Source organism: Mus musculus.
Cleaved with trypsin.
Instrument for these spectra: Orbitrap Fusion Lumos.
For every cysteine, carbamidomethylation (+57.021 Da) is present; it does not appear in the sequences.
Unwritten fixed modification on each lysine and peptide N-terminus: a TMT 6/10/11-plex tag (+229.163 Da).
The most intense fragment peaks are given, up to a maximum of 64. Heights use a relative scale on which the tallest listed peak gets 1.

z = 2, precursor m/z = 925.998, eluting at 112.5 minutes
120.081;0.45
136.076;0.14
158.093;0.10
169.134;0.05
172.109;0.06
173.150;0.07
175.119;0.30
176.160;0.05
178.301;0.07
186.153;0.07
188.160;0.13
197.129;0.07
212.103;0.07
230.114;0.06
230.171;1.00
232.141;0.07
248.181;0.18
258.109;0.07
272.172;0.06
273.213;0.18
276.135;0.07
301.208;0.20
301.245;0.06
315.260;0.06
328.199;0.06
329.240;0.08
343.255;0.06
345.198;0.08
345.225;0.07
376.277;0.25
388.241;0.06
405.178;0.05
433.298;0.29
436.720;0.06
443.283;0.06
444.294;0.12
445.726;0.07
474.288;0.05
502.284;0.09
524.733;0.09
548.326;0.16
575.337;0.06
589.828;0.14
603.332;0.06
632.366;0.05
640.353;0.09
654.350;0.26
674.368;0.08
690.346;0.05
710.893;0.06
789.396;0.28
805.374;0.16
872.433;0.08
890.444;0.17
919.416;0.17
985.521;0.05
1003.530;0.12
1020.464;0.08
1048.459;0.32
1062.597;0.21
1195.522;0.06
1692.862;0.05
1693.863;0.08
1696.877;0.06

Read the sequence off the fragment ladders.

From precursor m/z 925.998 and charge 2+, the neutral mass comes to 1849.981 Da.

Stepping through the y ions from the C-terminus, beginning from water plus a proton (19.018):
y1 175.119: +156.101 = R
y2 232.141: +57.022 = G
y3 345.225: +113.084 = L/I
y4 444.294: +99.069 = V
y(n) 1062.597: +618.303 = a stretch that the mass alone does not identify
Last y ion to whole peptide (MH+): 788.39 = a stretch that the mass alone does not identify

b series read N-terminus first; origin at a proton (1.007):
b1 301.208: +300.201 = A with the terminal +229.16
b2 388.241: +87.033 = S
b3 502.284: +114.043 = N
b4 603.332: +101.048 = T
b5 674.368: +71.036 = A
b6 789.396: +115.028 = D
b7 890.444: +101.048 = T
b8 1003.530: +113.086 = L/I

Given the precursor mass, the b ion at 1003.530 and the y ion at 444.294 break bonds that are 404.17 apart: a stretch that the mass alone does not identify

These singly charged ions give only part of the sequence: ASNTADTL(404.17 Da)VLGR. Any L could be I.

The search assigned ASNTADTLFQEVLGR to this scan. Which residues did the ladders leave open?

404.17 = FQE (calculated 404.170)
Peptide mass: 1849.974 Da (calculated).

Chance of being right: 99%
Peaks accounted for:
| m/z | ion |
|---|---|
| 230.17 | cleaved tag |
| 120.08 | imm(F) |
| 175.12 | y1 |
| 789.40 | b6 |
| 1062.60 | y9 |
| 301.21 | b1 |
| 273.21 | a1 |
| 890.44 | b7 |
| 1003.53 | b8 |
| 444.29 | y4 |
| 158.09 | y1-NH3 |
| 502.28 | b3 |
| 872.43 | b7-H2O |
| 674.37 | b5 |
| 345.23 | y3 |
| 232.14 | y2 |
| 603.33 | b4 |
| 575.34 | a4 |
| 388.24 | b2 |
| 328.20 | y3-NH3 |
| 474.29 | a3 |
| 985.52 | b8-H2O |
| 405.18 | int(FQE) |